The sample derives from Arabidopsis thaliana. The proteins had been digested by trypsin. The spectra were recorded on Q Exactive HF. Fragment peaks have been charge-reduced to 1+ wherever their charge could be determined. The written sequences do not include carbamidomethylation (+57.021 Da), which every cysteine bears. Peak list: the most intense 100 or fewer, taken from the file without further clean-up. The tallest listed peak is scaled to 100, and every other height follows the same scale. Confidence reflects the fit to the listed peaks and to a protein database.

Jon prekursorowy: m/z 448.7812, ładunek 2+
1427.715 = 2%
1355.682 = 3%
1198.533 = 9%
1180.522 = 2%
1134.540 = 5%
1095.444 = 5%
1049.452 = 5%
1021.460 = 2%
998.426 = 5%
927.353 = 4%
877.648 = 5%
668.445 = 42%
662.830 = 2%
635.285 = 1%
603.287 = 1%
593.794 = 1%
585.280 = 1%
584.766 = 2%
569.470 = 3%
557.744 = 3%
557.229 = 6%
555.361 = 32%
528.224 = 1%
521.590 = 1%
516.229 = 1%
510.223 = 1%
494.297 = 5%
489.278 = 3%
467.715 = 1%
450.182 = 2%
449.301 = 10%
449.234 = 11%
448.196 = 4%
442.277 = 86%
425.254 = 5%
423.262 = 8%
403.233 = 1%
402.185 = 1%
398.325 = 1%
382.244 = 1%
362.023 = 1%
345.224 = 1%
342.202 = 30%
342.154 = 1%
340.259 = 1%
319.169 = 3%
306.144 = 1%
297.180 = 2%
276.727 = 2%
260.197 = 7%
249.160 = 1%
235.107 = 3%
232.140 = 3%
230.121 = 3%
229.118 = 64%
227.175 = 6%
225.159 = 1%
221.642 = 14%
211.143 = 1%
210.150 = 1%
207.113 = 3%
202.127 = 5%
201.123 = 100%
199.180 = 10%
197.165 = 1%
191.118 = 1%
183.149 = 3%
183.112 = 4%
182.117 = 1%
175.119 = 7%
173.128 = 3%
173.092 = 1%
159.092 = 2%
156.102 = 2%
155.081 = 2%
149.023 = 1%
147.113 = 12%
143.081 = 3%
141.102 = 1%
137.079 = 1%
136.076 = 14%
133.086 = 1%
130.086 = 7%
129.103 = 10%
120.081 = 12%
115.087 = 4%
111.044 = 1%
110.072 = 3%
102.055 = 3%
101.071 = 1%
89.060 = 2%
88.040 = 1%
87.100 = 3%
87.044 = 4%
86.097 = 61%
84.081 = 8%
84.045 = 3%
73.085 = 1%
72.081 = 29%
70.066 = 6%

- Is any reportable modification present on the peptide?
  None to report.

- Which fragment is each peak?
  175.119 y1 +R, 232.140 y2 +G, 345.224 y3 +L, 442.277 y4 +P, 221.642 y4 2+, 555.361 y5 +L, 668.445 y6 +L, 229.118 b2 +DI, 342.202 b3 +L, 425.254 y4-NH3, 88.040 a1, 201.123 a2, 183.149 int. LP-CO, 199.180 int. IL-CO, 211.143 int. LP, 227.175 int. IL, 340.259 int. ILL, 70.066 immonium P, 86.097 immonium L/I, 87.100 immonium L/I isotope, 202.127 a2 isotope, 230.121 b2 isotope

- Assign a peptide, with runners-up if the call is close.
  DILLPLGR - firm

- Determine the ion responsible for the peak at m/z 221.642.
  The ion observed at m/z 221.642 is y4 2+. It represents the last 4 residues (PLGR), charge 2+.

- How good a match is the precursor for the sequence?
  That is an error of -1.4 ppm, since the calculated m/z is 448.7818.

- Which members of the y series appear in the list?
  y1, y2, y3, y4, y5 and y6.